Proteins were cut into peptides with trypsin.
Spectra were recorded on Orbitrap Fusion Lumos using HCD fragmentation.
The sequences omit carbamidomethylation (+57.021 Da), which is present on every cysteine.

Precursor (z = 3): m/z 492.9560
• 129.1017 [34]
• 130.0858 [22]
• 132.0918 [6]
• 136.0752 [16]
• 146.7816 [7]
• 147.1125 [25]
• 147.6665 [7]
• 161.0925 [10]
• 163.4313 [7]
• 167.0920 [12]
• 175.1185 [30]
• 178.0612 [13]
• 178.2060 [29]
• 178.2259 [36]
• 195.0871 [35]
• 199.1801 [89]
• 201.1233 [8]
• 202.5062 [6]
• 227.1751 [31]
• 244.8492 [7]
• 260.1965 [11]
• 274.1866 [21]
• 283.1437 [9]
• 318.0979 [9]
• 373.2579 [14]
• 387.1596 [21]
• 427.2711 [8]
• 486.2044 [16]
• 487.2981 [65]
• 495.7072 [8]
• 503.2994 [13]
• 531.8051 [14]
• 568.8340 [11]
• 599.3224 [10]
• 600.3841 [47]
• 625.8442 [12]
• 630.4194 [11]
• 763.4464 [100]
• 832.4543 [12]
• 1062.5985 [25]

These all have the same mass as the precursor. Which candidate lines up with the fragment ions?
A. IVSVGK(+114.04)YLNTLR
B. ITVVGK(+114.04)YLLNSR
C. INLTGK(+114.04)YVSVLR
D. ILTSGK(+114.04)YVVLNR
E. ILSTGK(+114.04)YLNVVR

It's E: ILSTGK(+114.04)YLNVVR.

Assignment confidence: 99%
Fragment annotation:
136.0752  immonium Y
175.1185  y1+
199.1801  a2+
201.1233  internal LS
227.1751  b2+
274.1866  y2+
373.2579  y3+
487.2981  y4+
503.2994  y7++
531.8051  y8++
600.3841  y5+
625.8442  y10++
763.4464  y6+
1062.5985  y8+